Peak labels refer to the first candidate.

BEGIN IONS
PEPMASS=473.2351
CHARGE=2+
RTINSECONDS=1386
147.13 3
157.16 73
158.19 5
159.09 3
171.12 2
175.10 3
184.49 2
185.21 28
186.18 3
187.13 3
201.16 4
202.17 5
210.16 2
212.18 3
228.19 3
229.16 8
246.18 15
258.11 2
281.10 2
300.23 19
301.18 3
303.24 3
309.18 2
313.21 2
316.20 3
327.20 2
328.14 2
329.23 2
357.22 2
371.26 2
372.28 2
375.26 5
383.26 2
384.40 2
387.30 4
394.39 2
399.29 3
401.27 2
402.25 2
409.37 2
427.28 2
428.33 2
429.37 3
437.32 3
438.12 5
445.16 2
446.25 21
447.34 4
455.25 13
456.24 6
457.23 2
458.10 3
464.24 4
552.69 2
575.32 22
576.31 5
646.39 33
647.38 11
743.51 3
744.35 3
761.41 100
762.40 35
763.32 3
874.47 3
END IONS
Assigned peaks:
| m/z | ion |
|---|---|
| 157.16 | a2 |
| 175.10 | y1 |
| 185.21 | b2 |
| 228.19 | y2-H2O |
| 229.16 | y2-NH3 |
| 246.18 | y2 |
| 300.23 | b3 |
| 357.22 | y3-H2O |
| 371.26 | b4 |
| 375.26 | y3 |
| 428.33 | y4-H2O |
| 446.25 | y4 |
| 447.34 | y4 13C |
| 575.32 | y5 |
| 576.31 | y5 13C |
| 646.39 | y6 |
| 647.38 | y6 13C |
| 744.35 | y7-NH3 |
| 761.41 | y7 |
| 762.40 | y7 13C |
| 874.47 | y8 |
What it could be: {"ALDAEAEAR": "confident"}
Chemical formula: C38H64N12O16
Monoisotopic mass: 944.4563 Da
Mass error: -0.7 ppm
Bonds covered: 8 of 8
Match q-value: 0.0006
Precursor neutral mass: 944.456 Da
Residues whose order the peaks leave open: none

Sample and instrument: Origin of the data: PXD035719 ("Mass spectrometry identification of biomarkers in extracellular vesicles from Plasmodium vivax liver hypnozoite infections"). Conditions of this sample: material: plasma extracellular vesicles. The peptides result from digestion with trypsin. Instrument and fragmentation method: Orbitrap Fusion Lumos, HCD. Fragment tolerance: 0.5 m/z.